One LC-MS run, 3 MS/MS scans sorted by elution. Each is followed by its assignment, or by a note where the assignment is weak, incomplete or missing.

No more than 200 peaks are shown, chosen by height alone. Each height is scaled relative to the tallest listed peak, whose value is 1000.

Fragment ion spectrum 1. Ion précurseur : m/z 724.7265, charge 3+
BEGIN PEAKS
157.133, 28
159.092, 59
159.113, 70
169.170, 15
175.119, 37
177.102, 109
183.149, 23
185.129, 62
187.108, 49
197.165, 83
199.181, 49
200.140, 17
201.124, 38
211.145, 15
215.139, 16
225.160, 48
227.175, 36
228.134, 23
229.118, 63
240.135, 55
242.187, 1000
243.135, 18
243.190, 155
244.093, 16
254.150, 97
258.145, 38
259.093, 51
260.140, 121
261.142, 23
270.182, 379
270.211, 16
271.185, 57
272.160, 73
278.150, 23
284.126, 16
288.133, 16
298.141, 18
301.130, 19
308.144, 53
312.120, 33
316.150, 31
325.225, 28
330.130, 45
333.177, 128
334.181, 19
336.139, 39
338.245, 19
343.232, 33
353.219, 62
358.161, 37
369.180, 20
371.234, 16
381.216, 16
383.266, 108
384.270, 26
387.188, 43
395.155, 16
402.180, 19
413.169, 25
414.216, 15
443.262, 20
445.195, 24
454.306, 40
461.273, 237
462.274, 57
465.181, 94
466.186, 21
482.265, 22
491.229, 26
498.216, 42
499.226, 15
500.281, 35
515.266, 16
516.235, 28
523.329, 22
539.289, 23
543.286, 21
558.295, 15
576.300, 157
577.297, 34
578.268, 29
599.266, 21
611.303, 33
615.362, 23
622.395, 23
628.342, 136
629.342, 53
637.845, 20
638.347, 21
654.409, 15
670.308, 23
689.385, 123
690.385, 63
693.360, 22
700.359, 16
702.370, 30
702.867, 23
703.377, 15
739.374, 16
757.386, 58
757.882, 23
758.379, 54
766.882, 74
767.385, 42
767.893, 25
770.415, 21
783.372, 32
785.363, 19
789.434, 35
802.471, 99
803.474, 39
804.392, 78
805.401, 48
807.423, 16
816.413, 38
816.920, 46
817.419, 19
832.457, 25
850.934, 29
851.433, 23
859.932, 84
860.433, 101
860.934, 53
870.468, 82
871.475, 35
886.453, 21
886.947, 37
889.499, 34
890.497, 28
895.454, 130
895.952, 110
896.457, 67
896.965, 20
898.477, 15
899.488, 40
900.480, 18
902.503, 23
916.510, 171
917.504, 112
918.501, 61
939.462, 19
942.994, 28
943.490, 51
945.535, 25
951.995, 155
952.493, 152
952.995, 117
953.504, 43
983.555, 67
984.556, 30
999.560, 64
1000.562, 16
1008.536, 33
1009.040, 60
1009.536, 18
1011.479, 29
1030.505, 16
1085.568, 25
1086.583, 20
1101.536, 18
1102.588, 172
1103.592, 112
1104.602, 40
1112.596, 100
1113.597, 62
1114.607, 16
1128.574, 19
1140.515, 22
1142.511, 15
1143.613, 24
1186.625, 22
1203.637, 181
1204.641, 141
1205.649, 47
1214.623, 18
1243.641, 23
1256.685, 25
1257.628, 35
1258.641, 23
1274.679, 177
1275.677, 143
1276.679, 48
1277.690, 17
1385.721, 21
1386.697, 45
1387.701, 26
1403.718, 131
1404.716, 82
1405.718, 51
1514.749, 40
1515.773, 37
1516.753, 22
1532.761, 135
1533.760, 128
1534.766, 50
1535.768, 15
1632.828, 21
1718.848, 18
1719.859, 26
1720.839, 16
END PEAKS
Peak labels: 157.133 LA-CO internal, 159.092 imm. W, 159.113 SV-CO internal, 185.129 LA internal, 187.108 SV internal, 199.181 LL-CO internal, 200.140 NL-CO internal, 201.124 VE-CO internal, 227.175 LL internal, 228.134 NL internal, 229.118 VE internal, 242.187 a2, 243.190 a2 iso1, 254.150 LAS-H2O internal, 258.145 y2-H2O, 259.093 EE internal, 260.140 TW-CO internal, 261.142 TW-CO internal iso1, 270.182 b2, 271.185 b2 iso1, 272.160 LAS internal, 288.133 TW internal, 301.130 WN internal, 312.120 EEA-H2O internal, 316.150 y3-NH3, 330.130 EEA internal, 333.177 y3, 334.181 y3 iso1, 358.161 VEE internal, 383.266 b3, 384.270 b3 iso1, 387.188 ASVE internal, 402.180 TWN internal, 414.216 WNL internal, 443.262 y4-H2O, 445.195 SVEE internal, 454.306 b4, 461.273 y4, 462.274 y4 iso1, 523.329 b5-H2O, 543.286 y9-NH3^2, 558.295 y5-H2O, 576.300 y5, 622.395 b6-H2O, 637.845 y11^2, 638.347 y11^2 iso1, 689.385 y6, 690.385 y6 iso1, 693.360 y12-H2O^2, 702.370 y12^2, 702.867 y12^2 iso1, 766.882 y13^2, 767.385 y13^2 iso1, 767.893 y13^2 iso2, 802.471 y7, 803.474 y7 iso1, 816.413 y14^2, 816.920 y14^2 iso1, 817.419 y14^2 iso2, 850.934 y15-H2O^2, 851.433 y15-H2O^2 iso1, 859.932 y15^2, 860.433 y15^2 iso1, 860.934 y15^2 iso2, 886.453 y16-H2O^2, 886.947 y16-NH3^2, 895.454 y16^2, 895.952 y16^2 iso1, 896.457 y16^2 iso2, 896.965 y16^2 iso3, 899.488 y8-NH3, 916.510 y8, 942.994 y17-H2O^2, 943.490 y17-NH3^2, 951.995 y17^2, 952.493 y17^2 iso1, 952.995 y17^2 iso2, 953.504 y17^2 iso3, 1008.536 y18^2, 1009.040 y18^2 iso1, 1009.536 y18^2 iso2, 1085.568 y9-NH3, 1086.583 parent^2, 1102.588 y9, 1103.592 y9 iso1, 1104.602 y9 iso2, 1203.637 y10, 1204.641 y10 iso1, 1205.649 y10 iso2, 1274.679 y11, 1275.677 y11 iso1, 1276.679 y11 iso2, 1277.690 y11 iso3, 1386.697 y12-NH3, 1387.701 y12-NH3 iso1, 1403.718 y12, 1404.716 y12 iso1, 1405.718 y12 iso2, 1514.749 y13-H2O, 1532.761 y13, 1533.760 y13 iso1, 1534.766 y13 iso2, 1535.768 y13 iso3, 1718.848 y15, 1719.859 y15 iso1
Leading candidate: (cam)-VLLASVEEATWNLLDKGEK (leaning)

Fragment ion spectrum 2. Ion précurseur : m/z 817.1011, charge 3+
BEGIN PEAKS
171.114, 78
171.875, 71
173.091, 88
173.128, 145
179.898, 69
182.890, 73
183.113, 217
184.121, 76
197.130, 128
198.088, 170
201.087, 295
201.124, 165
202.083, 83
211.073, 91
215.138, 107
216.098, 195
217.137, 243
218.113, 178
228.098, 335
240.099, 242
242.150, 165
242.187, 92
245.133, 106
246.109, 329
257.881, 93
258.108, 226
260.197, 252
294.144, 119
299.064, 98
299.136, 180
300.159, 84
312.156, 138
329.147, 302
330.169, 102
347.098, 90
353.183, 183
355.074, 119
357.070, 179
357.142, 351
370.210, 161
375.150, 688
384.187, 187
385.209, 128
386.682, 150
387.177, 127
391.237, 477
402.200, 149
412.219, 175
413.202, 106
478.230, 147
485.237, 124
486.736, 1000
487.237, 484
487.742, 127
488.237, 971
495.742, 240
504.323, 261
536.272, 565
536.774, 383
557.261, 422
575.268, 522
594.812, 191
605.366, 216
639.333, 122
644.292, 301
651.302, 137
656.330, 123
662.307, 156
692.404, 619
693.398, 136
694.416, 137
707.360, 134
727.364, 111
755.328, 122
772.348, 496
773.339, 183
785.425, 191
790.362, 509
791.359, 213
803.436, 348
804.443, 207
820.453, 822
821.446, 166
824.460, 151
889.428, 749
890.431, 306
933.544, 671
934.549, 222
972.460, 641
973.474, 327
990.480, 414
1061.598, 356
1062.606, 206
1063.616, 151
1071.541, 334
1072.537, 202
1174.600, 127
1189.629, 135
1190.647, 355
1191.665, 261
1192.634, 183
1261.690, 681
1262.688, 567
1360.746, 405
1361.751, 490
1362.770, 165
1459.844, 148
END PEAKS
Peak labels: 171.114 VA internal, 173.091 AE-CO internal, 173.128 LS-CO internal, 183.113 LS-H2O internal, 197.130 TI-H2O internal, 198.088 SQ-H2O internal, 201.087 AE internal, 201.124 LS internal, 215.138 TI internal, 216.098 SQ internal, 217.137 IM-CO internal, 218.113 a2, 228.098 b2-H2O, 240.099 EQ-H2O internal, 242.150 QL internal, 242.187 y2-H2O, 245.133 IM internal, 246.109 b2, 258.108 EQ internal, 260.197 y2, 312.156 SEL-H2O internal, 329.147 AEQ internal, 330.169 SEL internal, 357.142 b3-H2O, 370.210 QLQ internal, 375.150 b3, 391.237 y3, 402.200 SSQV internal, 488.237 b4, 504.323 y4, 557.261 b5-H2O, 575.268 b5, 605.366 y5, 644.292 b6-H2O, 662.307 b6, 692.404 y6, 772.348 b7-H2O, 773.339 b7-NH3, 790.362 b7, 791.359 b7 iso1, 803.436 y7-NH3, 804.443 y7-NH3 iso1, 820.453 y7, 889.428 b8, 890.431 b8 iso1, 933.544 y8, 934.549 y8 iso1, 972.460 b9-H2O, 990.480 b9, 1061.598 y9, 1062.606 y9 iso1, 1063.616 y9 iso2, 1071.541 b10-H2O, 1072.537 b10-H2O iso1, 1190.647 y10, 1261.690 y11, 1262.688 y11 iso1, 1360.746 y12, 1361.751 y12 iso1, 1459.844 y13
Leading candidate: (cam)-TSELSSQVTVVAEQLQSTIMLK (leaning)

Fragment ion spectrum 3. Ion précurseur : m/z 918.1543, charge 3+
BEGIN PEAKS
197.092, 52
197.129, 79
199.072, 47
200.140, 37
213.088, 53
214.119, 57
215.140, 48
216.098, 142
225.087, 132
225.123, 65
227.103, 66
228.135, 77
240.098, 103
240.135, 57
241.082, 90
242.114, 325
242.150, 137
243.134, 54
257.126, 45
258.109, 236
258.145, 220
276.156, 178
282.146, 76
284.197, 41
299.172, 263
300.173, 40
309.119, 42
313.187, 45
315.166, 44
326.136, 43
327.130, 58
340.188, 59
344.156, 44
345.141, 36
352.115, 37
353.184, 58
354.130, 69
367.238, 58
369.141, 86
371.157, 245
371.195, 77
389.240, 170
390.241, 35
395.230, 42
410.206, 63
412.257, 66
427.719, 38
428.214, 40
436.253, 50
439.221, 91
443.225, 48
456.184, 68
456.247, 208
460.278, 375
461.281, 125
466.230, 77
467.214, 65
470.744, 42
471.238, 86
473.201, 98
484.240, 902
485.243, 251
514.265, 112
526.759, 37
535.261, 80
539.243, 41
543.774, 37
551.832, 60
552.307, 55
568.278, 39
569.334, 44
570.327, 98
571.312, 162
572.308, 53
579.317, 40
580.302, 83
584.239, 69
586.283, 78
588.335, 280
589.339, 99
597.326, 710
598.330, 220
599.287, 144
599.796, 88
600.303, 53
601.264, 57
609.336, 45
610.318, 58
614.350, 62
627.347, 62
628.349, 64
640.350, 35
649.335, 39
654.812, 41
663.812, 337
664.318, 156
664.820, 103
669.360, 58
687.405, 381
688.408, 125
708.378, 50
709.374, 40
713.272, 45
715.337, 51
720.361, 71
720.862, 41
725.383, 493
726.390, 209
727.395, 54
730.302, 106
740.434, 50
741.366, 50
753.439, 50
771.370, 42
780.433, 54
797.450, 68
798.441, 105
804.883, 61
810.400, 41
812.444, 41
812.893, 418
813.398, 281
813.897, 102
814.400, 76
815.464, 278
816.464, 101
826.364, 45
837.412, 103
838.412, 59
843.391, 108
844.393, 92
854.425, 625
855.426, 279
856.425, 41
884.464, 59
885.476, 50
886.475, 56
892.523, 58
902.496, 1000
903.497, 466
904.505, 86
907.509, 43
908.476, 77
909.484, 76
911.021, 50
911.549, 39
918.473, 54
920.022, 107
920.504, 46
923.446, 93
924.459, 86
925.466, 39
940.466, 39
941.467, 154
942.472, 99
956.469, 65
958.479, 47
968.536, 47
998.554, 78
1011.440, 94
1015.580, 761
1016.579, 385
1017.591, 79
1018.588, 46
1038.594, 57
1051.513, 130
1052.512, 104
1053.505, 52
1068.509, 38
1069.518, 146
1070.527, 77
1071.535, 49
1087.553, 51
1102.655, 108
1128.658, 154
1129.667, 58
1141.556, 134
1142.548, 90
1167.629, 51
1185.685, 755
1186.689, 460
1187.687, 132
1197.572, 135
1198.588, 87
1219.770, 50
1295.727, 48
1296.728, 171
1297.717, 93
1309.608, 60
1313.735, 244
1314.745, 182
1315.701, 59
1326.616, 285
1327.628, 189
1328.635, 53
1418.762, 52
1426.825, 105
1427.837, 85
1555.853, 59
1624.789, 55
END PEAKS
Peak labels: 200.140 QV-CO internal, 214.119 a2, 215.140 EI-CO internal, 216.098 SQ internal, 225.123 EI-H2O internal, 227.103 PE internal, 228.135 QV internal, 240.098 QE-H2O internal, 242.114 b2, 242.150 LQ internal, 243.134 EI internal, 257.126 QQ internal, 258.109 QE internal, 258.145 y2-H2O, 276.156 y2, 284.197 GLL internal, 299.172 LQG internal, 300.173 LQG internal iso1, 313.187 QAL internal, 315.166 SQV internal, 327.130 QES-H2O internal, 340.188 PEI internal, 344.156 SQQ internal, 345.141 QES internal, 353.184 LQE-H2O internal, 371.157 b3, 371.195 LQE internal, 389.240 y3, 390.241 y3 iso1, 412.257 LQGL internal, 428.214 ELQG internal, 443.225 SQVQ internal, 456.247 a4, 460.278 y4, 461.281 y4 iso1, 466.230 b4-H2O, 473.201 QESQ internal, 484.240 b4, 485.243 b4 iso1, 569.334 a5, 570.327 y5-H2O, 571.312 y5-NH3, 579.317 b5-H2O, 588.335 y5, 589.339 y5 iso1, 597.326 b5, 598.330 b5 iso1, 687.405 y6, 688.408 y6 iso1, 725.383 b6, 726.390 b6 iso1, 727.395 b6 iso2, 797.450 y7-H2O, 798.441 y7-NH3, 815.464 y7, 816.464 y7 iso1, 854.425 b7, 855.426 b7 iso1, 856.425 b7 iso2, 902.496 y8, 903.497 y8 iso1, 904.505 y8 iso2, 923.446 b8-H2O, 941.467 b8, 942.472 b8 iso1, 998.554 y9-NH3, 1015.580 y9, 1016.579 y9 iso1, 1051.513 b9-H2O, 1052.512 b9-H2O iso1, 1069.518 b9, 1070.527 b9 iso1, 1071.535 b9 iso2, 1128.658 y10, 1129.667 y10 iso1, 1185.685 y11, 1186.689 y11 iso1, 1187.687 y11 iso2, 1197.572 b10, 1295.727 y12-H2O, 1296.728 y12-NH3, 1313.735 y12, 1314.745 y12 iso1, 1326.616 b11, 1327.628 b11 iso1, 1328.635 b11 iso2, 1426.825 y13, 1427.837 y13 iso1, 1624.789 b14
Leading candidate: (cam)-SPEILQESQQELQGLLSQVQALEK (tentative)

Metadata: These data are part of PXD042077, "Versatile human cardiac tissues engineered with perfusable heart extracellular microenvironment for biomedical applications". The sample under study is from Sus scrofa domesticus. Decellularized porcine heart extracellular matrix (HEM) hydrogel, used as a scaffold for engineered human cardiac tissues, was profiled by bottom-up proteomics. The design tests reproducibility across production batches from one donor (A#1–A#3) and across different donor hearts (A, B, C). The sample: material: decellularized heart extracellular matrix hydrogel. The peptides come from proteins digested with trypsin. Acquisition: HCD on Q Exactive HF.